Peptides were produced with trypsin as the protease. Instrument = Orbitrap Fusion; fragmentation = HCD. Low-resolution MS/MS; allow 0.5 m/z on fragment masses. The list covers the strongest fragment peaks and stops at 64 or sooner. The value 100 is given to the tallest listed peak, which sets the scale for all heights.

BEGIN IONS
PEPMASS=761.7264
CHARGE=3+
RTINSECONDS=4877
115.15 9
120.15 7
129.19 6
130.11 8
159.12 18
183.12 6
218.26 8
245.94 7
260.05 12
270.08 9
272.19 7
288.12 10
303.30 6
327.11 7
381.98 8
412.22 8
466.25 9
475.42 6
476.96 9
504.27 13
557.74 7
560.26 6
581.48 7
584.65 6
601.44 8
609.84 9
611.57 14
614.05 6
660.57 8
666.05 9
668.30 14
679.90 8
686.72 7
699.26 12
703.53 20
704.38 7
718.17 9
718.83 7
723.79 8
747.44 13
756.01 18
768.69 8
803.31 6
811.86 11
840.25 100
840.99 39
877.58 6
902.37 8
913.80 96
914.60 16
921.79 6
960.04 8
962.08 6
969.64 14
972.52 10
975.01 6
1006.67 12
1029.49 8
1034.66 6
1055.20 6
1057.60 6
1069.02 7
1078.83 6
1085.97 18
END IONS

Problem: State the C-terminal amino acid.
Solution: K, that is, lysine.

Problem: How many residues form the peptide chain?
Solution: 21 residues in total.

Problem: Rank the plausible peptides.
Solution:
1. LGTWFGSEALGMRPNTLSFAK, very high

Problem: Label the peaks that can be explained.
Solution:
imm(F): 120.15
y1-18: 129.19
y1-17: 130.11
imm(W): 159.12
y3(2+): 183.12
y2: 218.26
b3: 272.19
y11(2+): 611.57
y12(2+): 668.30
y13(2+): 703.53
prec-18(3+): 756.01
y15(2+): 811.86
y16(2+): 840.25
y8: 877.58
y17(2+): 913.80
b18(2+): 960.04
y18(2+): 1006.67
b20(2+): 1069.02
y20(2+): 1085.97

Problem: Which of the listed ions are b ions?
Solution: b3, b18 and b20.

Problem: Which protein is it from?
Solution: Aminotransferase class III-fold pyridoxal phosphate-dependent enzyme (KEC54_16230, A0AAX3W9N1), residues 264 to 284; number of other genes with the same peptide: 2.

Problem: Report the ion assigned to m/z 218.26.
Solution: At m/z 218.26 the ion is y2, which denotes the last 2 residues (AK), charge 1+.

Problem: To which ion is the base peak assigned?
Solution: Assignment for m/z 840.25: y16(2+), i.e. the last 16 residues (GSEALGMRPNTLSFAK), charge 2+.